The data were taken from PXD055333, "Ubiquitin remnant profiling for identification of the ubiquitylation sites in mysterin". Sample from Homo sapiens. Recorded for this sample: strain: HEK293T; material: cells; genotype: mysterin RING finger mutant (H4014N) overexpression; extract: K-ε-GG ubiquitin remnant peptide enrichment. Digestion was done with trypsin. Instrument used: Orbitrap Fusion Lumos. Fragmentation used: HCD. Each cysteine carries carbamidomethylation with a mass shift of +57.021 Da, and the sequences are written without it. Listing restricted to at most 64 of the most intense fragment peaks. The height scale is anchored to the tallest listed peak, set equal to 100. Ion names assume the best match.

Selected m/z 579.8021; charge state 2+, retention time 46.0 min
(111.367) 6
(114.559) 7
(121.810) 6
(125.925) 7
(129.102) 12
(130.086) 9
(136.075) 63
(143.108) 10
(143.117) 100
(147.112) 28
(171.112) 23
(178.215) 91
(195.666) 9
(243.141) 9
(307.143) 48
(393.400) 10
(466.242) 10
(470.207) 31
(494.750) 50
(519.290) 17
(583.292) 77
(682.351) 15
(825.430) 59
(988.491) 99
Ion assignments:
y1 147.112
y2 307.143
y3 470.207
y4 583.292
y5 825.430
y6 988.491
y6++ 494.750
b2 171.112
y1-H2O 129.102
y1-NH3 130.086
a2 143.117
int. IYK(gg) 519.290
int. YK(gg)LY 682.351
Imm-Y 136.075
Best hit: GIYK(gg)LYCK (very high, 99%)
Molecular formula: C53H83N13O14S
Calculated monoisotopic mass: 1157.5903 Da
Error: -0.6 ppm
Bond coverage: 6 of 7
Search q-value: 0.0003
Organism: Homo sapiens
Neutral mass: 1157.590 Da